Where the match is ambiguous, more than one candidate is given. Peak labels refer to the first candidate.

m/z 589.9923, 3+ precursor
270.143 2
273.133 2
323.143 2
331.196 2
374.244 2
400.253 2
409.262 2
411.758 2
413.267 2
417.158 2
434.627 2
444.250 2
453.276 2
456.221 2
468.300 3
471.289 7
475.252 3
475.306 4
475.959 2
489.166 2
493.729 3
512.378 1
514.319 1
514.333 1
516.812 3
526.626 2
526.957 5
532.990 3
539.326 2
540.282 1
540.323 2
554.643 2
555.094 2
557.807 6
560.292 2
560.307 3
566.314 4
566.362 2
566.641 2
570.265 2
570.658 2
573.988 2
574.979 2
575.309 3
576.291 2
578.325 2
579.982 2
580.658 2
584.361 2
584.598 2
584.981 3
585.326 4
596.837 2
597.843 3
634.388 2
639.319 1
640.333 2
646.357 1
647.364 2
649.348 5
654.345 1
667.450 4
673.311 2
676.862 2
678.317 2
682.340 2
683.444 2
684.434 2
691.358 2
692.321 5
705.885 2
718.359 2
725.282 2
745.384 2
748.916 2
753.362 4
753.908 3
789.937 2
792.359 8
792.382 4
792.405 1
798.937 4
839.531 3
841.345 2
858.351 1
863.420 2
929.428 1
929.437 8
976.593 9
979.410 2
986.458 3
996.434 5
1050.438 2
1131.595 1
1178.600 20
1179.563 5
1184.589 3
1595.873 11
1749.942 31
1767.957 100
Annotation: 331.196 y3+ | 400.253 internal TK[+57.0215]I | 411.758 b8-NH3++ | 453.276 b4-H2O+ | 456.221 y9-H2O++ | 471.289 b4+ | 475.252 y5+ | 493.729 y10++ | 539.326 b10++ | 566.314 y16+++ | 566.362 b5-H2O+ | 576.291 y6+ | 596.837 b11++ | 640.333 y13-H2O++ | 647.364 b12++ | 649.348 y13++ | 673.311 y7-H2O+ | 683.444 b6+ | 705.885 y14++ | 753.908 b15-H2O++ | 789.937 y15-NH3++ | 792.382 y8+ | 839.531 b8+ | 929.428 y9+ | 976.593 b9+ | 986.458 y10+ | 1184.589 y12+ | 1595.873 y15+ | 1767.957 prec+
Likeliest peptide: ATK[+57.0215]IIVVGHTDTSGSPK
Posterior probability: 85%
Next best: anything else [15%]
Chemical formula: C76H130N22O26
Calculated monoisotopic mass: 1766.9527 Da
Error: +1.4 ppm
Bond coverage: 13 of 16
Protein: Outer membrane protein (CCNA_03609, A0A0H3CCM9)
Protein positions: 326-342
Taxon: Caulobacter vibrioides

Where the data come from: Species: Caulobacter vibrioides NA1000. Conditions of this sample: strain: NA1000; medium: PYE. Proteins were subjected to digestion with trypsin. Measurements were performed with timsTOF Pro as the instrument.